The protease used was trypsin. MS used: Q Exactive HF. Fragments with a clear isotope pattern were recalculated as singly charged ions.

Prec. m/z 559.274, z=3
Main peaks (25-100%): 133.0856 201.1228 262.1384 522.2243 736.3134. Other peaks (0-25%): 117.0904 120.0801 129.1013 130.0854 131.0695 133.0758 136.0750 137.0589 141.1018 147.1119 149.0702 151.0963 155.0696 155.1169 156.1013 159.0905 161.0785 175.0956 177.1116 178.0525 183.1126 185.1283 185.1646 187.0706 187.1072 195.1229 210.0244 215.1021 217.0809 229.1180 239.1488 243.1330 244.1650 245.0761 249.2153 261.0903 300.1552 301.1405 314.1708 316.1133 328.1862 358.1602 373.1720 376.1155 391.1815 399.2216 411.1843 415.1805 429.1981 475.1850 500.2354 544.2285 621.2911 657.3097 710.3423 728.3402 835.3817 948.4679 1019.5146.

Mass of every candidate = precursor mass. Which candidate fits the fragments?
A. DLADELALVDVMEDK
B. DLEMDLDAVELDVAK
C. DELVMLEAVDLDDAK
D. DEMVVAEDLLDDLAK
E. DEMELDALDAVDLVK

Candidate A: DLADELALVDVMEDK. Tally of matched b and y ions: 15 for A, 3 for B, 3 for C, 4 for D and 3 for E.

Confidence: confident
Fragment assignments:
201.1228	a2
736.3134	y6
522.2243	y4
262.1384	y2
835.3817	y7
300.1552	b3
621.2911	y5
215.1021	VD internal
187.1072	VD-CO internal
229.1180	b2
373.1720	y3-H2O
187.0706	AD internal
391.1815	y3
129.1013	y1-H2O
358.1602	DEL internal
314.1708	ELA internal
429.1981	LADE internal
728.3402	b7
245.0761	DE internal
316.1133	ADE internal
147.1119	y1
376.1155	MED internal
657.3097	b6
261.0903	ME internal
415.1805	b4
948.4679	y8
130.0854	y1-NH3
217.0809	DE-CO internal
544.2285	b5
710.3423	b7-H2O
1019.5146	y9
185.1283	LA internal
399.2216	ALVD internal
328.1862	LVD internal
243.1330	EL internal
475.1850	DVME internal